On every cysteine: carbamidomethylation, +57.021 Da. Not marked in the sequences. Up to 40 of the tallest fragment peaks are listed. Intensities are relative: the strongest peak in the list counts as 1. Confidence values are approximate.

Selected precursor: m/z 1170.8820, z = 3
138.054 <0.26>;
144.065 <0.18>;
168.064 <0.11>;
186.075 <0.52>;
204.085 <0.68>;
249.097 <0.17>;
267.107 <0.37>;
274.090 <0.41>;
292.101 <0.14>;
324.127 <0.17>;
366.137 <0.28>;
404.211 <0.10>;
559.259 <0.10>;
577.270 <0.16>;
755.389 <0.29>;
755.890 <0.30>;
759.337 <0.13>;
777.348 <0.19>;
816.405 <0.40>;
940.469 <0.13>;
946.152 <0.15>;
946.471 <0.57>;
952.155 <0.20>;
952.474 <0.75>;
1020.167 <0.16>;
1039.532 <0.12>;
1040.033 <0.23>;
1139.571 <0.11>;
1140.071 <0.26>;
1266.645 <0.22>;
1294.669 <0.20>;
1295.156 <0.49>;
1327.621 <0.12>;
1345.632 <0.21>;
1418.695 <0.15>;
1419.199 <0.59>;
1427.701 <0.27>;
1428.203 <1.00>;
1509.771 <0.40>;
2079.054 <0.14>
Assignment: not identified

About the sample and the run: Sample species: Homo sapiens. The sample: strain: HEK293T; material: recombinant protein purified from conditioned medium; genotype: wild type; protein: LTBP1. The digestion used trypsin. MS instrument: Q Exactive | fragmentation: HCD.